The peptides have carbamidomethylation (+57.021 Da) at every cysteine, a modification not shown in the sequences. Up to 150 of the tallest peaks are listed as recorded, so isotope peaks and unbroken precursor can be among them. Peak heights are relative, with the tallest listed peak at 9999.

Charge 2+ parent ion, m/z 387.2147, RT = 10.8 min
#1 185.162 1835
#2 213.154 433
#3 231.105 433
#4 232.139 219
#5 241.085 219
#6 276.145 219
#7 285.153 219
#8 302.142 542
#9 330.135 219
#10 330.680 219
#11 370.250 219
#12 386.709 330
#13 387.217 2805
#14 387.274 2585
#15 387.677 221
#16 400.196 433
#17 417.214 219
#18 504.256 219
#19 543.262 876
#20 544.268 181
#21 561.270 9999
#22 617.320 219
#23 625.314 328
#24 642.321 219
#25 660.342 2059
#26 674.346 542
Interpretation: IVGSNAGR
Certainty: 99%
Modified residues: none; Monoisotopic mass: 772.4192 Da; Error: -5.6 ppm; Bond coverage: 5 of 7; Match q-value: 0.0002; Source protein: Glycerol-3-phosphate dehydrogenase [NAD(+)], cytoplasmic (Gpd1, P13707); Species: Mus musculus
Ions assigned:
* 185.16 = a2
* 232.14 = y2
* 330.68 = y7++
* 387.22 = p++
* 400.20 = y4-NH3
* 417.21 = y4
* 504.26 = y5
* 543.26 = y6-H2O
* 544.27 = y6-H2O isotope
* 561.27 = y6
* 642.32 = y7-H2O
* 660.34 = y7

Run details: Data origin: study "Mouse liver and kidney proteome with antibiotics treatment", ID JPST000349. Sampled organism(s): Mus musculus. Sample conditions: material: liver. Enzyme: trypsin. What were the spectra measured on? TripleTOF 5600.